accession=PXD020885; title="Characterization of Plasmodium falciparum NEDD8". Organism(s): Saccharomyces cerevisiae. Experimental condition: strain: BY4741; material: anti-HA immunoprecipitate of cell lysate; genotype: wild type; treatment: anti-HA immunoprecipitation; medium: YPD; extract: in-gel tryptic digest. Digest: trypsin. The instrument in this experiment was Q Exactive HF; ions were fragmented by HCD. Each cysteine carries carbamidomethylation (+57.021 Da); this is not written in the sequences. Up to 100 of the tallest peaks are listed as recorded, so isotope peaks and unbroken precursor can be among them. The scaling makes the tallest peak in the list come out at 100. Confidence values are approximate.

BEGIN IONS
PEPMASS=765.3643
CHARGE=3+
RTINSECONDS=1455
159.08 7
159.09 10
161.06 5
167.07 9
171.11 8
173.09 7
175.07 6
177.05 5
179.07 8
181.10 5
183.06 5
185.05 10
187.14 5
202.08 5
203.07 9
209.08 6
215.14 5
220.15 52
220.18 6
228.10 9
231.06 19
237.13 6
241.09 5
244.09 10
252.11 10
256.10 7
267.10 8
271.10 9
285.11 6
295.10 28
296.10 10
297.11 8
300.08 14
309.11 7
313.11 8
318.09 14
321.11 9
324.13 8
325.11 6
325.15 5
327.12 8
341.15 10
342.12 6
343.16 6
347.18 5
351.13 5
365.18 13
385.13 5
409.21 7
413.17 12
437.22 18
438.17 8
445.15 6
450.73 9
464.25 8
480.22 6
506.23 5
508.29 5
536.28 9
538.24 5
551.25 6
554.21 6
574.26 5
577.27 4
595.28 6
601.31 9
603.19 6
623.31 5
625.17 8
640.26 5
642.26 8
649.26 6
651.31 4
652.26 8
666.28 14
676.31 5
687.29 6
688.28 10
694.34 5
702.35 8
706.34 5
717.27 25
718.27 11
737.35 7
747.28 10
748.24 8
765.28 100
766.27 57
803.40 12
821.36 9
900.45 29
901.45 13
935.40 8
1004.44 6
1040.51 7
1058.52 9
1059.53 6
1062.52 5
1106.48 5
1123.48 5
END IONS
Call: DDSIKFDNSTLGTPTTHVSMK
Conf.: good, 90%
Alternative assignments: none close
Modified residues: none; Elemental formula: C97H156N26O36S; Calculated mass: 2293.0896 Da; Share of listed intensity explained: 24%; Precursor neutral mass: 2293.071 Da; Residues the ladder does not order: I4-F6, S9-T10, G12-T13, S19-K21
Assignments: 365.18 = y3 | 464.25 = y4 | 601.31 = y5 | 702.35 = y6 | 803.40 = y7 | 900.45 = y8 | 450.73 = y8 2+ | 1058.52 = y10 | 231.06 = b2 | 318.09 = b3 | 706.34 = b6 | 821.36 = b7 | 935.40 = b8 | 1123.48 = b10 | 347.18 = y3-H2O | 343.16 = y6-NH3 2+ | 1040.51 = y10-H2O | 300.08 = b3-H2O | 413.17 = b4-H2O | 737.35 = b14-H2O 2+ | 203.07 = a2 | 536.28 = int(PTTHV) | 623.31 = int(PTTHVS) | 901.45 = y8 isotope